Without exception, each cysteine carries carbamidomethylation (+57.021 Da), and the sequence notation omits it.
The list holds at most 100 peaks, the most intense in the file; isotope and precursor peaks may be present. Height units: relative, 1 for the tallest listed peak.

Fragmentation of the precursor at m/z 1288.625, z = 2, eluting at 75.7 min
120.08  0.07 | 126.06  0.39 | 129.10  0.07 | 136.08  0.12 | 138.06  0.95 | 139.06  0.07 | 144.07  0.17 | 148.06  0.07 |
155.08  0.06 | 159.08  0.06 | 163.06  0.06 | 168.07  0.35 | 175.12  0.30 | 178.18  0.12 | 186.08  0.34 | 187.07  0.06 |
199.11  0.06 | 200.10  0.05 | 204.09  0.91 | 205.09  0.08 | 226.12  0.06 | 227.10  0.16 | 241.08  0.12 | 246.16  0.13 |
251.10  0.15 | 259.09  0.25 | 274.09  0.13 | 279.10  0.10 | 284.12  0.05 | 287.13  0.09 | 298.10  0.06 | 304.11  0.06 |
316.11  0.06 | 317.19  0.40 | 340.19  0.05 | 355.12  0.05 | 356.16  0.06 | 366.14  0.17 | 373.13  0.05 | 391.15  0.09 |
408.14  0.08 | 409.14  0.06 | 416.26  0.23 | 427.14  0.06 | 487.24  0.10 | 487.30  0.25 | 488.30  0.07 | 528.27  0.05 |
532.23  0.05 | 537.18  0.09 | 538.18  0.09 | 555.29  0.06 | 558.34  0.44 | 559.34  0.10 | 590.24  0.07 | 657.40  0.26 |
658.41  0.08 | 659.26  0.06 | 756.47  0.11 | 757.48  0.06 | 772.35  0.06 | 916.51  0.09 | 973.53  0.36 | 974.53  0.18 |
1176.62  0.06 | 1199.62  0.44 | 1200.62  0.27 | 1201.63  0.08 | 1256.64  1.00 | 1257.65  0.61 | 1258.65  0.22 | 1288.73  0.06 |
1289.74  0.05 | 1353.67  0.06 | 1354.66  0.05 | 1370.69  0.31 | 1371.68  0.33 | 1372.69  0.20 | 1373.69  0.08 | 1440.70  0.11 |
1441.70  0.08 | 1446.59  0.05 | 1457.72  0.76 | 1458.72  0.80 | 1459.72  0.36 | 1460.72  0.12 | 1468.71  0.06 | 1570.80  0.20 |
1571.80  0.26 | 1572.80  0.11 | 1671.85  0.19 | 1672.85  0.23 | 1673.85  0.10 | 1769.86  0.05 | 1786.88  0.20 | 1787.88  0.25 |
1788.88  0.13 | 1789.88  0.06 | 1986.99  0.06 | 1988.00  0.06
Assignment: GAASSTDSLDTLSNGPEGCVVAAVAAR, 99%
PTMs: only the fixed ones
Elemental formula: C104H174N32O42S
Calculated monoisotopic mass: 2575.2184 Da
Share of listed intensity explained: 67%
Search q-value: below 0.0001
Organism: Mus musculus
Marked peaks: 155.08 int GP, 159.08 int AS, 175.12 y1, 187.07 int EG, 199.11 int PE-CO, 200.10 b3, 227.10 int PE, 246.16 y2, 284.12 int GPE, 287.13 b4, 304.11 int STD, 317.19 y3, 356.16 b5-H2O, 391.15 int SSTD, 416.26 y4, 487.30 y5, 488.30 y5 isotope, 558.34 y6, 559.34 y6 isotope, 590.24 b7, 657.40 y7, 658.41 y7 isotope, 659.26 b8-H2O, 756.47 y8, 757.48 y8 isotope, 772.35 b9-H2O, 916.51 y9, 973.53 y10, 974.53 y10 isotope, 1199.62 y12, 1200.62 y12 isotope, 1201.63 y12 2nd isotope, 1256.64 y13, 1257.65 y13 isotope, 1258.65 y13 2nd isotope, 1353.67 y14-NH3, 1354.66 y14-NH3 isotope, 1370.69 y14, 1371.68 y14 isotope, 1372.69 y14 2nd isotope, 1373.69 y14 3rd isotope, 1440.70 y15-NH3, 1441.70 y15-NH3 isotope, 1457.72 y15, 1458.72 y15 isotope, 1459.72 y15 2nd isotope, 1460.72 y15 3rd isotope, 1570.80 y16, 1571.80 y16 isotope, 1572.80 y16 2nd isotope, 1671.85 y17, 1672.85 y17 isotope, 1673.85 y17 2nd isotope, 1769.86 y18-NH3, 1786.88 y18, 1787.88 y18 isotope, 1788.88 y18 2nd isotope, 1789.88 y18 3rd isotope, 1986.99 y20, 1988.00 y20 isotope

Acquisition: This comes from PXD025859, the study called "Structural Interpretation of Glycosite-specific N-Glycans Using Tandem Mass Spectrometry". Sample details: organism: Mus musculus; material: brain; treatment: untreated; extract: MAX glycopeptide enrichment. Proteins were digested with trypsin. Fragmentation: HCD; instrument: Orbitrap Fusion Lumos.